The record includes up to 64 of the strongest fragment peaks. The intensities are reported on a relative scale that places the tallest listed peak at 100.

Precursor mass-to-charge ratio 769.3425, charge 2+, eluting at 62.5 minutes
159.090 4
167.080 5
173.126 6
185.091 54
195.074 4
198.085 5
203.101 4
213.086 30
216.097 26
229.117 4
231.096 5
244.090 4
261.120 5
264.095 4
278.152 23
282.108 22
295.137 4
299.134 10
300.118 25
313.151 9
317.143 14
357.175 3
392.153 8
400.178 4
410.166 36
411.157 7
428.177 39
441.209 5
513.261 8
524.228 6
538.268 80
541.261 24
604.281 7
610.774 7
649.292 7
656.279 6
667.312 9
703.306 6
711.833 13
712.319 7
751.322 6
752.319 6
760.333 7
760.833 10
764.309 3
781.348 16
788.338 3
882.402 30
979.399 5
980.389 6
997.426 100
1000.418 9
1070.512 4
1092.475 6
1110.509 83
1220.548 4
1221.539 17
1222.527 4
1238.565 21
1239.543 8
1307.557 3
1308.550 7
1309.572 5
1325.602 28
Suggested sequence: DPSQIDTNEPYMK
Estimated probability: 99%
Mods: none | Chemical formula: C65H100N16O25S | Calculated monoisotopic mass: 1536.6766 Da | Intensity explained: 80% | Source protein: Eukaryotic translation initiation factor 3 subunit I (Eif3i, A0A8C2MPX7) | Protein's organism: Cricetulus griseus
Labelled peaks:
ion	m/z
a2	185.091
b2-H2O	195.074
int SQ-H2O	198.085
b2	213.086
int SQ	216.097
int ID	229.117
int NE	244.090
int PY	261.120
y2	278.152
b3-H2O	282.108
int PSQ-H2O	295.137
b3	300.118
int PSQ	313.151
int QID	357.175
a4	400.178
b4-H2O	410.166
b4	428.177
b5-NH3	524.228
y4	538.268
b5	541.261
y5	667.312
y12^2	711.833
parent-H2O^2	760.333
parent-NH3^2	760.833
y6	781.348
y7	882.402
y8	997.426
b9	1000.418
y9	1110.509
y10-H2O	1220.548
y10-NH3	1221.539
y10	1238.565
y11	1325.602

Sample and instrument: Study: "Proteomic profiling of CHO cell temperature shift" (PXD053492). Species sampled: Cricetulus griseus. Experimental condition: strain: CHO-K1 (monoclonal antibody producing); material: cells; medium: SFM-II; treatment: temperature shift to 31 °C. Digestion of the proteins employed trypsin. Fragmentation was carried out by HCD, with Orbitrap Eclipse as the instrument.